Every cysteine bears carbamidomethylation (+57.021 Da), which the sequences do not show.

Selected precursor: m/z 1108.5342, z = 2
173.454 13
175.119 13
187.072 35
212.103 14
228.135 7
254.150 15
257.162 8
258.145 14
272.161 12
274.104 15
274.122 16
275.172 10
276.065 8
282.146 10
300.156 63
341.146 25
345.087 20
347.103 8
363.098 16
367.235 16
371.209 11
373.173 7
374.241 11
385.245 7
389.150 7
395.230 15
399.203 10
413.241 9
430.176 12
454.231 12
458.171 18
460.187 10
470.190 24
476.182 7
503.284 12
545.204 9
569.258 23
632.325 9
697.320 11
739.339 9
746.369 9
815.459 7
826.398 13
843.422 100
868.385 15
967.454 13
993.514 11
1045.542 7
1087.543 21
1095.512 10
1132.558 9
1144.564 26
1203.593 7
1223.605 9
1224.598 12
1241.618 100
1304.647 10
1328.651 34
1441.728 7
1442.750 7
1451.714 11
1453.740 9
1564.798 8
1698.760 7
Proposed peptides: {"EGIICN[Deamidated]SISPGPFPNEEVQK": "80%", "EGIICNSISPGPFPNEEVQK picked at isotope +1": "15%"}
Protein match: Oxidoreductase, short chain dehydrogenase/reductase family protein (HMPREF0397_1946, D5RFG1)
Location: 199-218
Assigned peaks (best match): 187.072 = b2 | 212.103 = internal PN | 228.135 = internal VQ | 257.162 = y2-H2O | 258.145 = y2-NH3 | 272.161 = a3 | 274.122 = internal IC | 275.172 = y2 | 276.065 = internal CN[Deamidated] | 282.146 = b3-H2O | 300.156 = b3 | 341.146 = internal PNE | 345.087 = internal CN[Deamidated]S-H2O | 363.098 = internal CN[Deamidated]S | 374.241 = y3 | 385.245 = a4 | 389.150 = internal ICN[Deamidated] | 395.230 = b4-H2O | 399.203 = internal PGPF | 413.241 = b4 | 470.190 = internal PNEE | 476.182 = internal ICN[Deamidated]S | 503.284 = y4 | 569.258 = internal PNEEV | 632.325 = y5 | 697.320 = internal PNEEVQ | 746.369 = y6 | 826.398 = y7-NH3 | 843.422 = y7 | 1087.543 = y9 | 1144.564 = y10 | 1223.605 = y11-H2O | 1224.598 = y11-NH3 | 1241.618 = y11 | 1328.651 = y12 | 1441.728 = y13

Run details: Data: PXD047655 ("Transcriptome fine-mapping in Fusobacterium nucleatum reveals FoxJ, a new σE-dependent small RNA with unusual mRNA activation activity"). Source organism: Fusobacterium nucleatum subsp. nucleatum ATCC 23726. The sample: strain: ATCC 23726; material: cells; genome: NZ_CP028109.1. Digestion: trypsin. Acquisition details: instrument Orbitrap Fusion, fragmentation HCD.